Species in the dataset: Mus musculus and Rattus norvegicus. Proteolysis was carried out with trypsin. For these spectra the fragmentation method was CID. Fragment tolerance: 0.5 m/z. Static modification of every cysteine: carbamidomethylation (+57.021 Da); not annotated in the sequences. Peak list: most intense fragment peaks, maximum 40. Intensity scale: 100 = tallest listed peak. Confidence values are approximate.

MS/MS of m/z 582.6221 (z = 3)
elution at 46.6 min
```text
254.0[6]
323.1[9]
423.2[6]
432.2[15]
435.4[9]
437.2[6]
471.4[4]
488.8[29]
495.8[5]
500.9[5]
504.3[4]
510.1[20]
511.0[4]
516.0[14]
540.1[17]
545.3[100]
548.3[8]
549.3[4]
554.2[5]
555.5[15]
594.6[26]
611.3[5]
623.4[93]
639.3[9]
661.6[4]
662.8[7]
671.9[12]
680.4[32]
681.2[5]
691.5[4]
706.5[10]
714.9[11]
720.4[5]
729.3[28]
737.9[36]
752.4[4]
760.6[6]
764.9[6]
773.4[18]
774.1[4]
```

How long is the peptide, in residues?
It contains 16 residues.

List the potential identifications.
EAAS[Formyl]NGVLIQMEKGDR (confidence 90%)

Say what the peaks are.
- 545.3: y9^2
- 623.4: y11^2
- 737.9: y13^2
- 680.4: y12^2
- 488.8: y8^2
- 773.4: y14^2
- 540.1: b6-H2O
- 432.2: y7^2
- 516.0: y14^3
- 639.3: b7-H2O
- 254.0: b3-H2O
- 752.4: b8-H2O

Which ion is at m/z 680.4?
m/z 680.4 is due to y12^2, that is, the last 12 residues (NGVLIQMEKGDR), charge 2+.

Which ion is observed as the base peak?
That's y9^2 at m/z 545.3, in other words the last 9 residues (LIQMEKGDR), charge 2+.